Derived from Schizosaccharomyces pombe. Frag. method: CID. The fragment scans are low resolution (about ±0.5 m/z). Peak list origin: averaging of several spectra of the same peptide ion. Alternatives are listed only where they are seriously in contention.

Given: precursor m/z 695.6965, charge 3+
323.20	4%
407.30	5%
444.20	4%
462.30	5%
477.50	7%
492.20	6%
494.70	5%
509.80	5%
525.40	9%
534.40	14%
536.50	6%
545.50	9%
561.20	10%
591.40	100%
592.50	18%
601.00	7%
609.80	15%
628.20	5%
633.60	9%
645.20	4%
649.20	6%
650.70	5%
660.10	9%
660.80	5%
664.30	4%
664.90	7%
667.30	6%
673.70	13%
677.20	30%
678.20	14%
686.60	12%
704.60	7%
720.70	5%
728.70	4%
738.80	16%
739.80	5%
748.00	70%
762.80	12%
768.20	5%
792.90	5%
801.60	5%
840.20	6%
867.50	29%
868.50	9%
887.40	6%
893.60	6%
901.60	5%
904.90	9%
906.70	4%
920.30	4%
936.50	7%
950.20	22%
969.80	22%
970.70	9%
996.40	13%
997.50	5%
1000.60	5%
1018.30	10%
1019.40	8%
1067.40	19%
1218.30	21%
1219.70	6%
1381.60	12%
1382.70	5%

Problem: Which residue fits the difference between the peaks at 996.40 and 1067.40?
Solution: Difference 71.00, in line with alanine (A) (residue mass 71.04).

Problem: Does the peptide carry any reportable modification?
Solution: Negative.

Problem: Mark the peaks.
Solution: 407.30 (y3+), 867.50 (y7+), 996.40 (y8+), 1067.40 (y9+), 534.40 (y9++), 762.80 (y13++), 906.70 (y16++), 950.20 (y17++), 462.30 (b5+), 561.20 (b6+), 1018.30 (b10+), 509.80 (b10++), 545.50 (b11++), 1218.30 (b12+), 609.80 (b12++), 1381.60 (b13+), 748.00 (b14++), 969.80 (b18++), 525.40 (y9-H2O++), 887.40 (b9-H2O+), 738.80 (b14-H2O++), 868.50 (y7+ M+1), 997.50 (y8+ M+1), 1019.40 (b10+ M+1), 1382.70 (b13+ M+1)

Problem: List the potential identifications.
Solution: SVSTSVEQSIAEYLPSFIK
Est. probability: 99%

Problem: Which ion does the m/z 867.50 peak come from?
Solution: m/z 867.50 = y7+; the last 7 residues (YLPSFIK), charge 1+.